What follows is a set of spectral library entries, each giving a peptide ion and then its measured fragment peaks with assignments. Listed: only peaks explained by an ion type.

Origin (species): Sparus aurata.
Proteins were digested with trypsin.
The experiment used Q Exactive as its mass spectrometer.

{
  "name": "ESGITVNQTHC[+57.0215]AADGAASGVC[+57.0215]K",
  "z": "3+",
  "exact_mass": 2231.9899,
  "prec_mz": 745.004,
  "peaks": [[189.0865, 27, "a2"], [199.0707, 41, "b2-H2O"], [243.1082, 23, "NQ internal"], [256.0922, 28, "b3-H2O"], [274.1033, 55, "b3"], [307.1427, 100, "y2"], [359.1919, 43, "SGIT internal"], [463.2317, 26, "y4"], [470.2239, 64, "b5-H2O"], [550.2645, 53, "y5"], [621.3002, 44, "y6"], [749.3585, 83, "y8"], [823.8512, 33, "y16 2+"], [824.3506, 51, "y16 2+ 13C"], [864.3833, 46, "y9"], [873.3856, 40, "y17 2+"], [923.9087, 59, "y18 2+"], [924.4123, 81, "y18 2+ 13C"], [935.4219, 32, "y10"], [936.4263, 36, "y10 13C"], [1006.4615, 32, "y11"], [1166.4929, 50, "y12"], [1303.5504, 26, "y13"]]
}
Match probability: 99%

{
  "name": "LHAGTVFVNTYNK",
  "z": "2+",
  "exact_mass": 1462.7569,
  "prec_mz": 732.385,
  "peaks": [[110.0714, 43, "immonium H"], [129.1022, 24, "y1-H2O"], [136.0757, 9, "immonium Y"], [209.1033, 11, "HA internal"], [223.1548, 20, "a2"], [244.1289, 9, "y2-NH3"], [251.1497, 100, "b2"], [261.1550, 16, "y2"], [322.1861, 19, "b3"], [424.2164, 9, "y3"], [525.2640, 13, "y4"], [639.3083, 15, "y5"], [1213.6174, 34, "y11"]]
}
Match probability: 99%